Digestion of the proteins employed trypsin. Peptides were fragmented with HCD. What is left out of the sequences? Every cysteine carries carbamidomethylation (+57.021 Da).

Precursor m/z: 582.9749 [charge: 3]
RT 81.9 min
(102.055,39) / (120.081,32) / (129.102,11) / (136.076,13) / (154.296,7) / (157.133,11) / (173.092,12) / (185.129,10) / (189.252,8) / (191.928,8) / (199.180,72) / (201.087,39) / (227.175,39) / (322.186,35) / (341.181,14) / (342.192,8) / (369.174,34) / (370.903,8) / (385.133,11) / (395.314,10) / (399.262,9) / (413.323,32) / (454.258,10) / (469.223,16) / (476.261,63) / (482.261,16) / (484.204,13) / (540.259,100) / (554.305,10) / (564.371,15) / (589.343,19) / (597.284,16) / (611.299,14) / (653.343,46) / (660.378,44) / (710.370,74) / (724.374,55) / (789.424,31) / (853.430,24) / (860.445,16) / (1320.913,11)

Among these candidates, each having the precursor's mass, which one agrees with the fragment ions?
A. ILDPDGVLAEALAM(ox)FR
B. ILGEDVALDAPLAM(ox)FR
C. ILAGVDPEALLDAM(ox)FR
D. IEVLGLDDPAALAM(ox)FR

Option A.

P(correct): 0.99
Interpreted peaks: y2 (322.186), y3 (469.223), y4 (540.259), y5 (653.343), y6 (724.374), y7 (853.430), b2 (227.175), b6 (611.299), b7 (710.370), y4-CH4SO (476.261), y5-CH4SO (589.343), y6-CH4SO (660.378), y7-CH4SO (789.424), a2 (199.180), internal LA-CO (157.133), internal AE-CO (173.092), internal LA (185.129), internal AE (201.087), internal PDGV (369.174), internal DPDG (385.133), internal PDGVL (482.261), imm(E) (102.055), imm(F) (120.081)